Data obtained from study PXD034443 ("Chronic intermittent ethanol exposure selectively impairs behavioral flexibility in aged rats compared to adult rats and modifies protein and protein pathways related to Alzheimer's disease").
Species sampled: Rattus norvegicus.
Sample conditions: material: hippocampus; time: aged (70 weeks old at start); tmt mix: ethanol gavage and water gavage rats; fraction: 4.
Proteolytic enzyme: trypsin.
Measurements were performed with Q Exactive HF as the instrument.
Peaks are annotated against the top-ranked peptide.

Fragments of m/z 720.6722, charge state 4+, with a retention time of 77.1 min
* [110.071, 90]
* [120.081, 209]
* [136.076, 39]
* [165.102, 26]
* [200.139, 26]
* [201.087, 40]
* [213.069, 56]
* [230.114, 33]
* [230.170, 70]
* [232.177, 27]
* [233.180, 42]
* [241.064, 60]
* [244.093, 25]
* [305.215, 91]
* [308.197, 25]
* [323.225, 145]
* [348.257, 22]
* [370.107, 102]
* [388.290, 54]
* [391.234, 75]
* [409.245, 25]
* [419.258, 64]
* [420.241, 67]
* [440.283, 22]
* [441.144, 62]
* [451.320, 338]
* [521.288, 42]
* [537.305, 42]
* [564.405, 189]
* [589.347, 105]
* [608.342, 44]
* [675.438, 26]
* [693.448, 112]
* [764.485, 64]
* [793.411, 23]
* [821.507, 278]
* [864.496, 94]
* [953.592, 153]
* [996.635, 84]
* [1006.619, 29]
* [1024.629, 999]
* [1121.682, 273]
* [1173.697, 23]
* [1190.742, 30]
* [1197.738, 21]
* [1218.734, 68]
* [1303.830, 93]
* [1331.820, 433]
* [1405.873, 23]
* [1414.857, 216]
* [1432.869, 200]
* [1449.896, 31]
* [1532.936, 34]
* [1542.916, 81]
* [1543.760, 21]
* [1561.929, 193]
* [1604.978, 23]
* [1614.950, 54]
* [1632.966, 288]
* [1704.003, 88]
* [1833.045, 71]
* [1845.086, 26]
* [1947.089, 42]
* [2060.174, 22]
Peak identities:
- y1, 451.320
- y2, 564.405
- y3, 693.448
- y4, 764.485
- y5, 821.507
- y8++, 589.347
- b2, 521.288
- b3, 953.592
- b4, 1024.629
- b5, 1121.682
- b6, 1218.734
- b7, 1331.820
- b8, 1432.869
- y3-H2O, 675.438
- b4-H2O, 1006.619
- b8-H2O, 1414.857
- b9-H2O, 1542.916
- b10-NH3, 1614.950
- a4, 996.635
- a6, 1190.742
- a7, 1303.830
- internal AE, 201.087
- internal TQ, 230.114
- internal EN, 244.093
- internal PPL, 308.197
- internal PPLT, 409.245
- internal PPLTQ, 537.305
- internal PPLTQA, 608.342
- whole tag, 305.215
Peptide: (tmtpro)-TDK(tmtpro)APPLTQAAENIGAELK(tmtpro), probability 99%
Modifications: a TMTpro tag on the N-terminus, a TMTpro tag on K3 and a TMTpro tag on K19; Cleavages seen: 13 of 18; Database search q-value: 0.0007; Protein: Proton-coupled zinc antiporter SLC30A9, mitochondrial (Slc30a9, A0A8I5ZUD8); Location: 81-99; Taxon: Rattus norvegicus; Precursor neutral mass: 2878.660 Da; Order not fixed by the main ion series: T1-D2, Q9-A11, E12-I14